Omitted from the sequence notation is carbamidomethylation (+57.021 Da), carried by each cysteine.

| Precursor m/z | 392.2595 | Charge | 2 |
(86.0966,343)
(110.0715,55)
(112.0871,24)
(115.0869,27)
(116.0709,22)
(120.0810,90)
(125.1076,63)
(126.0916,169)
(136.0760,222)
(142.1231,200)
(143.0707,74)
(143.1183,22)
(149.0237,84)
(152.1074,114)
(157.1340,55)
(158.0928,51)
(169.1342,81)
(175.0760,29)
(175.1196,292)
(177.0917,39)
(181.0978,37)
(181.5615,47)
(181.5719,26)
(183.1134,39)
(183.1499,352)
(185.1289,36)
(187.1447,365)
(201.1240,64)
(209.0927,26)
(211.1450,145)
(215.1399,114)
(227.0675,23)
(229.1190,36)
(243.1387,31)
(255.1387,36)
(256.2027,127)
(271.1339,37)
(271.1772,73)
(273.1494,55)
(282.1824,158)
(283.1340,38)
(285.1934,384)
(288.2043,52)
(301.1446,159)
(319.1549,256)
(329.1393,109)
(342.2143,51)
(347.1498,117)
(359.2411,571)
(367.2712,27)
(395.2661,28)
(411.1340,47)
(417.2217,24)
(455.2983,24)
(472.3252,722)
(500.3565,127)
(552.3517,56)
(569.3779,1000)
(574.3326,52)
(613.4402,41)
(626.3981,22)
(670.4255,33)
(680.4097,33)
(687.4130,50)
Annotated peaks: 86.10 immonium L/I, 112.09 immonium R-NH3, 157.13 int. LA-CO, 158.09 y1-NH3, 175.12 y1, 183.15 int. PL-CO, 185.13 int. LA, 187.14 a2, 211.15 int. PL, 215.14 b2, 271.18 y2-NH3, 282.18 int. PLA, 285.19 y5++, 288.20 y2, 342.21 y3-NH3, 359.24 y3, 395.27 int. PLAI, 455.30 y4-NH3, 472.33 y4, 552.35 y5-NH3, 569.38 y5, 670.43 y6
Best candidate: LTPLAIR (almost certain)
Modifications: none | Theoretical neutral mass: 782.5014 Da | Explained intensity: 62% | Bond coverage: 6 of 6 | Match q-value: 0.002 | From protein: Protein ECM25 (ECM25, P32525) | Neutral mass: 782.504 Da

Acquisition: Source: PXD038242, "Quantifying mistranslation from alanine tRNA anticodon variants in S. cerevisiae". The sample was sourced from Saccharomyces cerevisiae. Sample details: material: cells; medium: medium lacking leucine and uracil. The digestion used trypsin. Acquisition details: instrument Orbitrap Eclipse, fragmentation HCD.